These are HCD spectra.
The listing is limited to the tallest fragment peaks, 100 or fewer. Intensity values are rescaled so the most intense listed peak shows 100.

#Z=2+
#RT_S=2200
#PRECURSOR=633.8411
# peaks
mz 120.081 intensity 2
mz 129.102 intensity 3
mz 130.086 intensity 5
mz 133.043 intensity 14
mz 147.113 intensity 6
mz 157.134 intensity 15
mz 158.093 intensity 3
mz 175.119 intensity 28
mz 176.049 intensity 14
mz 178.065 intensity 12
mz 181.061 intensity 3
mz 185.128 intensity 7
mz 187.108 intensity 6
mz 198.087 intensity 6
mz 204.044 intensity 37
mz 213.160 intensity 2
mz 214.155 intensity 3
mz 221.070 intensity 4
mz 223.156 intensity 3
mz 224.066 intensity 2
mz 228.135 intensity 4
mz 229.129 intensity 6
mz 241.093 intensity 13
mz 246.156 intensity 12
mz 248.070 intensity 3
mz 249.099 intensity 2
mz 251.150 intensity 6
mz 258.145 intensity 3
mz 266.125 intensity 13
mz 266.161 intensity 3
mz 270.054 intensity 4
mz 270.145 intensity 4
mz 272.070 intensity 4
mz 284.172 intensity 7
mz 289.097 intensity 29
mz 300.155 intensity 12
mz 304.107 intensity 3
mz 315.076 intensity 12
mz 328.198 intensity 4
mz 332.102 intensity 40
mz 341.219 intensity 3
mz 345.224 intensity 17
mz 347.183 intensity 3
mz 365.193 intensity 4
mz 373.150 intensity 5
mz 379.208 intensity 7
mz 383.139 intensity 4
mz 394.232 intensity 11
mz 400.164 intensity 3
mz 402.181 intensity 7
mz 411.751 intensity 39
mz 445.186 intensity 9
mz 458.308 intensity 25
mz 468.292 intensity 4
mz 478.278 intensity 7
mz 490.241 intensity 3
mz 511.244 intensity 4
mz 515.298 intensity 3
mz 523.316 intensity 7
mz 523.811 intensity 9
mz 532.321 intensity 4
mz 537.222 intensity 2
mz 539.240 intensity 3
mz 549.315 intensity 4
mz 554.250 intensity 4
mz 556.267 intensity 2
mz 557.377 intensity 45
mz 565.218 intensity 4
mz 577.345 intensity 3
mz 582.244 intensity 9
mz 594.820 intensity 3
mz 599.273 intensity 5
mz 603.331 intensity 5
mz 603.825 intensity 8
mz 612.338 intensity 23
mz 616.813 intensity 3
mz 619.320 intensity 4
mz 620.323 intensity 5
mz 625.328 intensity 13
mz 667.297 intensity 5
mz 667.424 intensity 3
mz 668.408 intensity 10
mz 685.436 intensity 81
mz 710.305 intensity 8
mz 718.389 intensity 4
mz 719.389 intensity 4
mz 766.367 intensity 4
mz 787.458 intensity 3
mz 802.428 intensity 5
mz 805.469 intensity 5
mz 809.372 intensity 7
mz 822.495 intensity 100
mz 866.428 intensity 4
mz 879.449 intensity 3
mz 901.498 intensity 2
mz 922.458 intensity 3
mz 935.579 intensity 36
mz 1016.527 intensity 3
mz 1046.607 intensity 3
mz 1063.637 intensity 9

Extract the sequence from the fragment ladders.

Neutral mass 1265.668 Da (precursor m/z 633.8411, 2+).

y-ion series, C-terminus onward, starting at 19.018 (water plus a proton):
y1 175.119: +156.101 = R
y2 246.156: +71.037 = A
y3 345.224: +99.068 = V
y4 458.308: +113.084 = L/I
y5 557.377: +99.069 = V
y6 685.436: +128.059 = Q
y7 822.495: +137.059 = H
y8 935.579: +113.084 = L/I
y9 1063.637: +128.058 = Q
Final y -> MH+: 203.04 = C(+57.02) with the terminal +43.01

b series, reading in from the N-terminus, initial value a proton (1.007):
b1 204.044: +203.037 = C(+57.02) with the terminal +43.01
b2 332.102: +128.058 = Q
b3 445.186: +113.084 = L/I
b4 582.244: +137.058 = H
b5 710.305: +128.061 = Q
b6 809.372: +99.067 = V
b7 922.458: +113.086 = L/I
Delta (MH+ - H2O - last b): 326.21 = a gap, not read here

Peptide matched to the spectrum: [Carbamyl]-C[Carbamidomethyl]QLHQVIVAR, computed mass 1265.666 Da. These steps cannot tell L from I.

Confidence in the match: 0.99
Identified fragments: 822.495 [y7], 685.436 [y6], 557.377 [y5], 332.102 [b2], 411.751 [y7++], 204.044 [b1], 935.579 [y8], 175.119 [y1], 458.308 [y4], 345.224 [y3], 133.043 [Imm-C(cam)], 176.049 [a1], 266.125 [internal HQ], 625.328 [prec-NH3++], 246.156 [y2], 315.076 [b2-NH3], 668.408 [y6-NH3], 1063.637 [y9], 523.811 [y9-NH3++], 582.244 [b4], 445.186 [b3], 710.305 [b5], 379.208 [internal QLH], 809.372 [b6], 478.278 [internal LHQV], 251.150 [internal LH], 229.129 [y2-NH3], 805.469 [y7-NH3], 365.193 [internal HQV], 328.198 [y3-NH3], 468.292 [y8++], 532.321 [y9++], 228.135 [internal QV], 565.218 [b4-NH3], 554.250 [a4], 223.156 [internal LH-CO], 1046.607 [y9-NH3], 922.458 [b7], 304.107 [a2], 158.093 [y1-NH3], 341.219 [internal QVI], 213.160 [internal VI]